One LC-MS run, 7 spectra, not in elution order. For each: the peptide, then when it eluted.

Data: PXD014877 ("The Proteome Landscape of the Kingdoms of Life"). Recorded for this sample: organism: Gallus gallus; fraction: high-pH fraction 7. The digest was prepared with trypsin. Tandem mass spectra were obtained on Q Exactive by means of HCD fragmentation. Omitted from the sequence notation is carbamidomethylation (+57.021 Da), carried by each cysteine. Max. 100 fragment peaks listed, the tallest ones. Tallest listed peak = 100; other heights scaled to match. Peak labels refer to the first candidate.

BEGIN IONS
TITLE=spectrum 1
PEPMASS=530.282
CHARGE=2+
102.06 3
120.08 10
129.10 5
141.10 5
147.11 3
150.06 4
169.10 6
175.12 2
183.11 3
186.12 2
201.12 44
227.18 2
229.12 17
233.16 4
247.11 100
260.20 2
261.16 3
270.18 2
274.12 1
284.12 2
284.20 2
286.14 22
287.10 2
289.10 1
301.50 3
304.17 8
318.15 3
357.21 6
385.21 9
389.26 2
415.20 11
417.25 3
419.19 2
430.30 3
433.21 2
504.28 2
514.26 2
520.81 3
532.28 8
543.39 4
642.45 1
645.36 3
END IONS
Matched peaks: 150.06 is y1, 247.11 is y2, 318.15 is y3, 415.20 is y4, 229.12 is b2, 286.14 is b3, 385.21 is b4, 532.28 is b5, 645.36 is b6, 514.26 is b5-H2O, 201.12 is a2, 357.21 is a4, 504.28 is a5, 141.10 is int. PA-CO, 169.10 is int. PA, 233.16 is int. FI-CO, 261.16 is int. FI, 270.18 is int. LGV, 304.17 is int. GVF, 417.25 is int. LGVF, 120.08 is Imm-F
Call: DLGVFIPAPM
Reliability: 99%
Other contenders: n/a
Elution time: 175.1 minutes

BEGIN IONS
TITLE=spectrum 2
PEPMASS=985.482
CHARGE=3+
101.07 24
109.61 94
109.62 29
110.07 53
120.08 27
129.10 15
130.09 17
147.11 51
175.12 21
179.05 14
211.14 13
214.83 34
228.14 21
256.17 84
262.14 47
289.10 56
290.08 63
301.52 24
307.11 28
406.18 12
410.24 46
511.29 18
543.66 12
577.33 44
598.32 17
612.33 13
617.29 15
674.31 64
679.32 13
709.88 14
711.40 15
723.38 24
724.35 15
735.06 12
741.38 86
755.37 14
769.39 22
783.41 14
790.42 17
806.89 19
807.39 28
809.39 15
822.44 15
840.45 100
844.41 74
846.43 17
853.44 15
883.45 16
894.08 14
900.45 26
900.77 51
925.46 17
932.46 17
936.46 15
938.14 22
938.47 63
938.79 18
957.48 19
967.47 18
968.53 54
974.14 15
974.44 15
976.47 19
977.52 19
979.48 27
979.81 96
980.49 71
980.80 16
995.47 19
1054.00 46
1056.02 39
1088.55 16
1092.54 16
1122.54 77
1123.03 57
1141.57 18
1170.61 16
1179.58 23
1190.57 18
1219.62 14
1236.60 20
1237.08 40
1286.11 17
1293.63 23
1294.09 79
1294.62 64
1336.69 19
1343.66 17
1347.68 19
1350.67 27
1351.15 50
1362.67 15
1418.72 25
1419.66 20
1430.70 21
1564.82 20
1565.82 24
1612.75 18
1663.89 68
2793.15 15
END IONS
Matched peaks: 147.11 is y1, 262.14 is y2, 617.29 is y5, 674.31 is y6, 844.41 is y8, 957.48 is y9, 1088.55 is y10, 1612.75 is y15, 806.89 is y15(2+), 1054.00 is y19(2+), 1122.54 is y20(2+), 1293.63 is y23(2+), 256.17 is b3, 598.32 is b6, 711.40 is b7, 1092.54 is b10, 883.45 is b16(2+), 1056.02 is b19(2+), 129.10 is y1-H2O, 130.09 is y1-NH3, 925.46 is b17-NH3(2+), 979.48 is prec-H2O(3+), 979.81 is prec-NH3(3+), 228.14 is int. GLG, 101.07 is Imm-Q, 110.07 is Imm-H, 807.39 is y15(2+) 13C
Call: AALLDNLHDELHGHTQTMLGLGPEEDK
Reliability: 90%
Other contenders: AALLDNLHDELHAHTQAM[Oxidation]LGLGPEEDK (confidence 5%)
Elution time: 145.5 minutes

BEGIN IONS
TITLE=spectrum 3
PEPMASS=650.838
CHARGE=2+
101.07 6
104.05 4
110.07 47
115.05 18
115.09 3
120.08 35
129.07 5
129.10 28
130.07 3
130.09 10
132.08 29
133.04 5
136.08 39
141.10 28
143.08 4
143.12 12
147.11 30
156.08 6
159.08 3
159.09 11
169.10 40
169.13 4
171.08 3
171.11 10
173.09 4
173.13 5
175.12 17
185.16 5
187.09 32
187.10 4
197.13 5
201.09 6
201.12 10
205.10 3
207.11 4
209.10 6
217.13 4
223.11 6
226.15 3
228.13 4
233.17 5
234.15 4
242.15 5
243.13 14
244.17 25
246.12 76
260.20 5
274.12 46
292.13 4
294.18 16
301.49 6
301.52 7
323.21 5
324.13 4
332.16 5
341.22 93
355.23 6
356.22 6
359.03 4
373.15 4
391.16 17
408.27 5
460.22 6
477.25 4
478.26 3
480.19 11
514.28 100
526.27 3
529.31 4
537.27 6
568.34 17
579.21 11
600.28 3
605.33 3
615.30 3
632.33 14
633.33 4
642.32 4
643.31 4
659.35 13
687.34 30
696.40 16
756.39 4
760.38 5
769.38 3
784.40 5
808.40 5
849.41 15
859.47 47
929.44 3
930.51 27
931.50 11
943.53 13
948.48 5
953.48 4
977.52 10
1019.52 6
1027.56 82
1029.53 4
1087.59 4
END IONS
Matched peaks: 147.11 is y1, 244.17 is y2, 341.22 is y3, 568.34 is y6, 696.40 is y7, 859.47 is y8, 930.51 is y9, 1027.56 is y10, 514.28 is y10(2+), 274.12 is b2, 129.10 is y1-H2O, 130.09 is y1-NH3, 226.15 is y2-H2O, 323.21 is y3-H2O, 246.12 is a2, 642.32 is prec-NH3(2+), 115.05 is int. GG, 141.10 is int. PA-CO, 143.12 is int. GL-CO, 169.10 is int. PA, 171.11 is int. GL, 228.13 is int. GGL, 332.16 is int. PAY, 460.22 is int. PAYQ, 101.07 is Imm-Q, 136.08 is Imm-Y, 159.09 is Imm-W
Call: SWPAYQGGLPPK
Reliability: 99%
Other contenders: n/a
Elution time: 103.6 minutes

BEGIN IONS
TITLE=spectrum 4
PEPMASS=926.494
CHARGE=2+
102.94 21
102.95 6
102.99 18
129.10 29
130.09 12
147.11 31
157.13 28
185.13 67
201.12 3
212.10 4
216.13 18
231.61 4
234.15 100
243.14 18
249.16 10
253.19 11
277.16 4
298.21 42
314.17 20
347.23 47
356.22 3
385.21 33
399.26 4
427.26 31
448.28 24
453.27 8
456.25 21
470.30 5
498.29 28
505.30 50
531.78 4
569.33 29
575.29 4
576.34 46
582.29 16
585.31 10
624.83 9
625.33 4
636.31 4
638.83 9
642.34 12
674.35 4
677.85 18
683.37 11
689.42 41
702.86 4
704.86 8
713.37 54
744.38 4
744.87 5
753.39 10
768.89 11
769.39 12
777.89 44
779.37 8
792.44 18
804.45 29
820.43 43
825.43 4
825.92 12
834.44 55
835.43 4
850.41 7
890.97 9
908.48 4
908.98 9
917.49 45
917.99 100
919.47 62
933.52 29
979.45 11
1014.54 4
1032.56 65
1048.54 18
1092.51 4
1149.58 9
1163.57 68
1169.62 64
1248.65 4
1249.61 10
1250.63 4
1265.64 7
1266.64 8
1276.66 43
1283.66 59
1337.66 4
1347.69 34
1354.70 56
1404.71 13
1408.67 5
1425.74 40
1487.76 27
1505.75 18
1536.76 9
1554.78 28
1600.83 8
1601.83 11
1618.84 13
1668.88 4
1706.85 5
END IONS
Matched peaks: 147.11 is y1, 234.15 is y2, 347.23 is y3, 448.28 is y4, 505.30 is y5, 576.34 is y6, 689.42 is y7, 804.45 is y8, 919.47 is y9, 1032.56 is y10, 1169.62 is y11, 585.31 is y11(2+), 1283.66 is y12, 642.34 is y12(2+), 1354.70 is y13, 677.85 is y13(2+), 1425.74 is y14, 713.37 is y14(2+), 1554.78 is y15, 777.89 is y15(2+), 834.44 is y16(2+), 890.97 is y17(2+), 185.13 is b2, 298.21 is b3, 427.26 is b4, 498.29 is b5, 569.33 is b6, 683.37 is b7, 820.43 is b8, 933.52 is b9, 1048.54 is b10, 1163.57 is b11, 582.29 is b11(2+), 1276.66 is b12, 638.83 is b12(2+), 1347.69 is b13, 674.35 is b13(2+), 1404.71 is b14, 702.86 is b14(2+), 1505.75 is b15, 753.39 is b15(2+), 1618.84 is b16, 129.10 is y1-H2O, 130.09 is y1-NH3, 216.13 is y2-H2O, 1265.64 is y12-H2O, 1266.64 is y12-NH3, 1337.66 is y13-NH3, 704.86 is y14-NH3(2+), 1536.76 is y15-H2O, 768.89 is y15-H2O(2+), 825.43 is y16-H2O(2+), 825.92 is y16-NH3(2+), 1487.76 is b15-H2O, 744.38 is b15-H2O(2+), 744.87 is b15-NH3(2+), 1600.83 is b16-H2O, 1601.83 is b16-NH3, 157.13 is a2, 399.26 is a4, 470.30 is a5, 792.44 is a8, 917.49 is prec-H2O(2+), 917.99 is prec-NH3(2+), 201.12 is int. LS, 243.14 is int. IE, 314.17 is int. IEA, 356.22 is int. LIE, 385.21 is int. IEAA, 769.39 is y15-H2O(2+) 13C
Call: ALIEAANHIDDIAGTLSK
Reliability: 99%
Other contenders: n/a
Elution time: 139.8 minutes

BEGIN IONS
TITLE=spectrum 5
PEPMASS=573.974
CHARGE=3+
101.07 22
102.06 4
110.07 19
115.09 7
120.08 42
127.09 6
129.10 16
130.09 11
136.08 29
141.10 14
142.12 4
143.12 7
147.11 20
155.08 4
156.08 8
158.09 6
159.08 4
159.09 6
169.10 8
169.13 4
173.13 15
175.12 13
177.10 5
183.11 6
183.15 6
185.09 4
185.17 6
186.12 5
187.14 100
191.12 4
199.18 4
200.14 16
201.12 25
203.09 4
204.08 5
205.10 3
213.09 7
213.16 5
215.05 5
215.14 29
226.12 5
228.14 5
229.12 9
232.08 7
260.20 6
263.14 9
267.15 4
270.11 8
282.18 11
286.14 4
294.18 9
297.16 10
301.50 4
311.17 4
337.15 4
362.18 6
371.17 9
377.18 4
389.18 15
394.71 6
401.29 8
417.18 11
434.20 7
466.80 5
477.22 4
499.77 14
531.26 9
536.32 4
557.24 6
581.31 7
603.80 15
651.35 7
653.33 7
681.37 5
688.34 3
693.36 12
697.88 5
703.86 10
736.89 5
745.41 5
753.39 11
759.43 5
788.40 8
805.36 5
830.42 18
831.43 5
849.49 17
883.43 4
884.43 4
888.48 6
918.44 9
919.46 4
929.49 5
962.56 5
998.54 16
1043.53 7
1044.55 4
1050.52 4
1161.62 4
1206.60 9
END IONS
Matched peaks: 147.11 is y1, 294.18 is y2, 693.36 is y6, 830.42 is y7, 929.49 is y8, 1043.53 is y9, 1206.60 is y10, 603.80 is y10(2+), 653.33 is y11(2+), 703.86 is y12(2+), 753.39 is y13(2+), 215.14 is b2, 129.10 is y1-H2O, 130.09 is y1-NH3, 187.14 is a2, 377.18 is int. VYN, 101.07 is Imm-Q, 110.07 is Imm-H, 120.08 is Imm-F, 136.08 is Imm-Y
Call: TIVTVYNVHGDQVFK
Reliability: 99%
Other contenders: n/a
Elution time: 111.8 minutes

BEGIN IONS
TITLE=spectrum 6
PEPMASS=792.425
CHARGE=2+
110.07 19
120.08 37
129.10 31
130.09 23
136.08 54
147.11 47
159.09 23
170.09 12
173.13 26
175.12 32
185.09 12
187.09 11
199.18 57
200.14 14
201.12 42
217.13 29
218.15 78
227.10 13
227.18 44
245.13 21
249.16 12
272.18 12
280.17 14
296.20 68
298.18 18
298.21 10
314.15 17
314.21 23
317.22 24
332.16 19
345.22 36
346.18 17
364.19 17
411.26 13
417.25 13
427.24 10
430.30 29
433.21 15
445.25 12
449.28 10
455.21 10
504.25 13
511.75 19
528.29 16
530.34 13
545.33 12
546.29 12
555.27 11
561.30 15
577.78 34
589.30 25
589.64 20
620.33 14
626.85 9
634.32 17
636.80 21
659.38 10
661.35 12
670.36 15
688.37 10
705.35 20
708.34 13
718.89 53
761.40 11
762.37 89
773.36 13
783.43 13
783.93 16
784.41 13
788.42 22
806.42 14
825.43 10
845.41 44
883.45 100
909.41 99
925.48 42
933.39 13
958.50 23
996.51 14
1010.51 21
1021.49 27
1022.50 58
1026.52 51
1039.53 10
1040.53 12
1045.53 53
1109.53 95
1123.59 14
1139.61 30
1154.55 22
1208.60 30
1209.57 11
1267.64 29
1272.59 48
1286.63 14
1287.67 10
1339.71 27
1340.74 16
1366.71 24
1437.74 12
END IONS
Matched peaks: 147.11 is y1, 218.15 is y2, 317.22 is y3, 430.30 is y4, 545.33 is y5, 788.42 is y7, 925.48 is y8, 1026.52 is y9, 1139.61 is y10, 626.85 is y11(2+), 1339.71 is y12, 670.36 is y12(2+), 718.89 is y13(2+), 245.13 is b2, 332.16 is b3, 445.25 is b4, 659.38 is b6, 1039.53 is b9, 1154.55 is b10, 577.78 is b10(2+), 1267.64 is b11, 634.32 is b11(2+), 1366.71 is b12, 1437.74 is b13, 129.10 is y1-H2O, 130.09 is y1-NH3, 200.14 is y2-H2O, 201.12 is y2-NH3, 561.30 is y10-H2O(2+), 661.35 is y12-H2O(2+), 314.15 is b3-H2O, 427.24 is b4-H2O, 1022.50 is b9-NH3, 511.75 is b9-NH3(2+), 217.13 is a2, 417.25 is a4, 783.43 is prec-H2O(2+), 280.17 is int. PSL-H2O, 296.20 is int. SLL-H2O, 298.18 is int. PSL, 314.21 is int. SLL, 411.26 is int. PSLL, 110.07 is Imm-H, 120.08 is Imm-F, 783.93 is prec-H2O(2+) 13C, 1040.53 is b9 13C
Call: FPSLLTHNEN[Deamidated]LVAK
Reliability: 98%
Other contenders: n/a
Elution time: 122.8 minutes

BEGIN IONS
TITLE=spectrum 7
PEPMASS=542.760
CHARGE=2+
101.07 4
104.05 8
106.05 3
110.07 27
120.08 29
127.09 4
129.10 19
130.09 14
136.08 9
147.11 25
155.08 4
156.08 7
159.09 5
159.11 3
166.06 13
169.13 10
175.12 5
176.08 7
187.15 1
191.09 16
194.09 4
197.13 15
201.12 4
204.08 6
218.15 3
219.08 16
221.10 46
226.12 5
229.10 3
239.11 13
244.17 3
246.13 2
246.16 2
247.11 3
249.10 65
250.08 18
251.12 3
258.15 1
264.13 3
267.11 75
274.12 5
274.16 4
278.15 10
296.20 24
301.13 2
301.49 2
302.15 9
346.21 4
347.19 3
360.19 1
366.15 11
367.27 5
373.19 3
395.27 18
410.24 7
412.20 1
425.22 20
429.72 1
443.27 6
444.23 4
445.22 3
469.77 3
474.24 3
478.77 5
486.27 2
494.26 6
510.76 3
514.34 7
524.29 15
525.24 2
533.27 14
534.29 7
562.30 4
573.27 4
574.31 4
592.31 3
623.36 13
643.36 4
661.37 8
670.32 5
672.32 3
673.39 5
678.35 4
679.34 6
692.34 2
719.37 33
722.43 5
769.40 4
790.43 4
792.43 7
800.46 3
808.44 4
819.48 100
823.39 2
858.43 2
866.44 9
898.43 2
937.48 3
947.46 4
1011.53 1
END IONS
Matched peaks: 147.11 is y1, 347.19 is y3, 494.26 is y4, 719.37 is y6, 360.19 is y6(2+), 866.44 is y7, 937.48 is y8, 219.08 is b2, 366.15 is b3, 129.10 is y1-H2O, 130.09 is y1-NH3, 258.15 is y2-H2O, 155.08 is b2-CH4SO, 302.15 is b3-CH4SO, 191.09 is a2, 510.76 is prec-CH4SO(2+), 101.07 is Imm-Q, 104.05 is Imm-M, 120.08 is Imm-F
Call: M[Oxidation]AFPQFAEK
Reliability: 99%
Other contenders: n/a
Elution time: 88.0 minutes